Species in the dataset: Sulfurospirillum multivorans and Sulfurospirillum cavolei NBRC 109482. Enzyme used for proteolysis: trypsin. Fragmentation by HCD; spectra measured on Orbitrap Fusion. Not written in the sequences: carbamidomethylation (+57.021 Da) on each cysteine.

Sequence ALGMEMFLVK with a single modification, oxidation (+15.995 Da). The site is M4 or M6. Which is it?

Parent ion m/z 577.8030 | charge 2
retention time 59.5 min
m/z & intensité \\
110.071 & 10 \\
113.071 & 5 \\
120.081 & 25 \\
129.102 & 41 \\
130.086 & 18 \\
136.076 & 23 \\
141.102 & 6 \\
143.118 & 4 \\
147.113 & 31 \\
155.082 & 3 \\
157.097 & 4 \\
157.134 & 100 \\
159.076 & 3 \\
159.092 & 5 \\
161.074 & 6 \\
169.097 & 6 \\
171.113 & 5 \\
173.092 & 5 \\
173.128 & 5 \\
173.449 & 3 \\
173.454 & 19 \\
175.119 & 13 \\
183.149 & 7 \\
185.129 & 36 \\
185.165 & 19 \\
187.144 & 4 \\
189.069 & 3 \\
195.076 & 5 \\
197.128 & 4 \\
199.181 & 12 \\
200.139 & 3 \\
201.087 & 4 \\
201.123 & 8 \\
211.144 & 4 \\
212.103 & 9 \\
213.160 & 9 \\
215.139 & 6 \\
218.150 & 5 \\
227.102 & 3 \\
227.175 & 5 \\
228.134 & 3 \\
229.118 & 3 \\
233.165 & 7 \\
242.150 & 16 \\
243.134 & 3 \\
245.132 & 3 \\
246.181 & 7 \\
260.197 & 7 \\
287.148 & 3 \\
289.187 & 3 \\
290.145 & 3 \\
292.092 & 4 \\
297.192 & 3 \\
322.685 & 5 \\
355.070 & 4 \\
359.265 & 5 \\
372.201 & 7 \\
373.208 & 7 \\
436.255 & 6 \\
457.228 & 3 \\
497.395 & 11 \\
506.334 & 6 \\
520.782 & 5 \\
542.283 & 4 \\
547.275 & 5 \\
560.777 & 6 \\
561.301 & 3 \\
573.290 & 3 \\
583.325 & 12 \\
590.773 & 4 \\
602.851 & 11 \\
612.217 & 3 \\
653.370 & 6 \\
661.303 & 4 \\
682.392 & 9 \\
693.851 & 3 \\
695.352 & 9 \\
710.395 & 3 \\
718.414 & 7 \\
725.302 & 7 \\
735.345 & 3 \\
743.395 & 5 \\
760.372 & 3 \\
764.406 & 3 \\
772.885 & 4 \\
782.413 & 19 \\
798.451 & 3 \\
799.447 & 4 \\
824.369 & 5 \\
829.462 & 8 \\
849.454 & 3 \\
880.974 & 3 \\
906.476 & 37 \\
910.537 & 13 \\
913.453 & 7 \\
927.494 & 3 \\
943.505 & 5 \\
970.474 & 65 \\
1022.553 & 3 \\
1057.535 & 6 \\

The site that agrees with y5 at 653.370 and y6 at 782.413 is M6 and not M4. The site is M6: ALGMEM[Oxidation]FLVK.

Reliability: 0.99
Ion assignments: 147.113 y1 +K, 246.181 y2 +V, 359.265 y3 +L, 506.334 y4 +F, 653.370 y5 +M[Oxidation], 782.413 y6 +E, 913.453 y7 +M, 457.228 y7^2+, 970.474 y8 +G, 542.283 y9^2+ +L, 185.129 b2 +AL, 242.150 b3 +G, 129.102 y1-18, 130.086 y1-17, 718.414 y6-64, 764.406 y6-18, 849.454 y7-64, 906.476 y8-64, 157.134 a2, 120.081 F immonium